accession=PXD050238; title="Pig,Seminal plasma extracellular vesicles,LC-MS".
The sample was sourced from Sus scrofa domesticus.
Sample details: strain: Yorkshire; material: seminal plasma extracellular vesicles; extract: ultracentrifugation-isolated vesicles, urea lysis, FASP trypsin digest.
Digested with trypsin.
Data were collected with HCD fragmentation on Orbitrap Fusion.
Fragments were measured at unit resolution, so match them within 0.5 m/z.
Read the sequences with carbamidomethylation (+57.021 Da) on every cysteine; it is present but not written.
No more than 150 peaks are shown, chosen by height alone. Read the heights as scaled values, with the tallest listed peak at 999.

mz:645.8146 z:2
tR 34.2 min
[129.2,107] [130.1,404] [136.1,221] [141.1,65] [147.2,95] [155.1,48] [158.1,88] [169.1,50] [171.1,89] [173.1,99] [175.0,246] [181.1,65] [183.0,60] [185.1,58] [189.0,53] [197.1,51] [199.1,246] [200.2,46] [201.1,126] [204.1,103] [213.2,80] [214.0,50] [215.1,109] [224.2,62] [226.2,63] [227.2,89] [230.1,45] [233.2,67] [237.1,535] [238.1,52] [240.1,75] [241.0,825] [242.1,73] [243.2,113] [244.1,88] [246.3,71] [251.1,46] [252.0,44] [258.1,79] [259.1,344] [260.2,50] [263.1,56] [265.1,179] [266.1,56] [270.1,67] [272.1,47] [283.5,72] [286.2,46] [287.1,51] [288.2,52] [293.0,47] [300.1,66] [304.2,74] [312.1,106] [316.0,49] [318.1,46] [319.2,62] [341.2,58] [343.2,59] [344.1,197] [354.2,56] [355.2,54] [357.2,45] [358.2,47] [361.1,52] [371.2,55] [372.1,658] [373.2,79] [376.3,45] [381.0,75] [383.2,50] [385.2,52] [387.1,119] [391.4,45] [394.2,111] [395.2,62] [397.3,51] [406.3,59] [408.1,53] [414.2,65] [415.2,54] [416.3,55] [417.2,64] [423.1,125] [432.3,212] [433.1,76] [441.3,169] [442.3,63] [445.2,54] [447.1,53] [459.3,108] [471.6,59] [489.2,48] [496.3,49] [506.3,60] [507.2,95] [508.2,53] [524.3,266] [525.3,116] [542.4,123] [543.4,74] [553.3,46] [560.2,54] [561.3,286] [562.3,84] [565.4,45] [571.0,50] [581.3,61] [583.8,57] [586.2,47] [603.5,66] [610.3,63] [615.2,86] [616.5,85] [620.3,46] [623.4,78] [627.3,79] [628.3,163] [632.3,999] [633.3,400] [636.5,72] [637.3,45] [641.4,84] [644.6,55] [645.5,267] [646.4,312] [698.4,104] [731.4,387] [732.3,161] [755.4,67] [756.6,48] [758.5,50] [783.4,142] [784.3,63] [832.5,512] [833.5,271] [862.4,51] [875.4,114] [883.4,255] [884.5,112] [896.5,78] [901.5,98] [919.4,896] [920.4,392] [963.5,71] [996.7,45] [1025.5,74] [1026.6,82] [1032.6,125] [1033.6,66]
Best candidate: (ac)-SELSTVAEQER
Posterior probability: 0.99
PTMs: acetylation on the N-terminus
Molecular formula: C52H87N15O23
Explained intensity: 46%
Protein: Glycerol kinase 5 (GK5, A0A0B8RSW6)
Location: 2-12
Organism: Sus scrofa
Neutral mass: 1289.615 Da
Annotation: y1 at 175.0, y2 at 304.2, y3 at 432.3, y4 at 561.3, y5 at 632.3, y6 at 731.4, y7 at 832.5, y8 at 919.4, y9 at 1032.6, b1 at 130.1, b2 at 259.1, b3 at 372.1, b4 at 459.3, b5 at 560.2, y1-NH3 at 158.1, y2-H2O at 286.2, y3-H2O at 414.2, y8-H2O at 901.5, b2-H2O at 241.0, b3-H2O at 354.2, b4-H2O at 441.3, b6-H2O at 641.4, a3 at 344.1, b3 13C at 373.2, y3 13C at 433.1, b4-H2O 13C at 442.3, y4 13C at 562.3, y5 13C at 633.3, y6 13C at 732.3, y7 13C at 833.5, y8 13C at 920.4, y9 13C at 1033.6